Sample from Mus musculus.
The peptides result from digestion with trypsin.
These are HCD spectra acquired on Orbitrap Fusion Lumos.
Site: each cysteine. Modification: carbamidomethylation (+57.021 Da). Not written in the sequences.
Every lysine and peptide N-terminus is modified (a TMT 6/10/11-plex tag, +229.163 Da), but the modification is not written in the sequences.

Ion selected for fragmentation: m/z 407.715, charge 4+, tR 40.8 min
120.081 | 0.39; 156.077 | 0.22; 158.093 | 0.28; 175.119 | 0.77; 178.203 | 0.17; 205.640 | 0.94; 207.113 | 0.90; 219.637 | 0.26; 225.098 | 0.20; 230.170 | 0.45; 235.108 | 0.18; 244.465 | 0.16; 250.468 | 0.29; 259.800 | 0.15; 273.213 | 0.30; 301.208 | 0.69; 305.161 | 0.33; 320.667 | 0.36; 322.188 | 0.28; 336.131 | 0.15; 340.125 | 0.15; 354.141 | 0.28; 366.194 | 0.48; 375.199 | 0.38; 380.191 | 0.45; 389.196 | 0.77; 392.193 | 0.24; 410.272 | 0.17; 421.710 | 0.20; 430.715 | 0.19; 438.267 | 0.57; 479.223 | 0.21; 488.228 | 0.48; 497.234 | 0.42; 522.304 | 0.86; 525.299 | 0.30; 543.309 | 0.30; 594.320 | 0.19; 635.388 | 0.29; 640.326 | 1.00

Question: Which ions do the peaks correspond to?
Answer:
- 175.12: y1 +R
- 322.19: y2 +F
- 522.30: y4 +IS
- 635.39: y5 +I
- 301.21: b1 +A
- 438.27: b2 +H
- 219.64: b2^2
- 525.30: b3 +S
- 640.33: b4 +N(deam)
- 320.67: b4^2
- 389.20: b5^2 +H
- 259.80: b5^3
- 497.23: b7^2 +TD
- 158.09: y1-17
- 305.16: y2-17
- 392.19: y3-17
- 380.19: b5-18^2
- 430.72: b6-18^2
- 488.23: b7-18^2
- 273.21: a1
- 410.27: a2
- 207.11: SF-28 internal
- 225.10: HS internal
- 235.11: SF internal
- 336.13: N(deam)HT-18 internal
- 340.13: HSN(deam) internal
- 354.14: N(deam)HT internal
- 120.08: Imm-F
- 230.17: intact tag

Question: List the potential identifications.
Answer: AHSN(deam)HTDIISFR
Match probability: 0.98

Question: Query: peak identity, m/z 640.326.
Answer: For m/z 640.326, the assignment is b4: the first 4 residues (AHSN), charge 1+.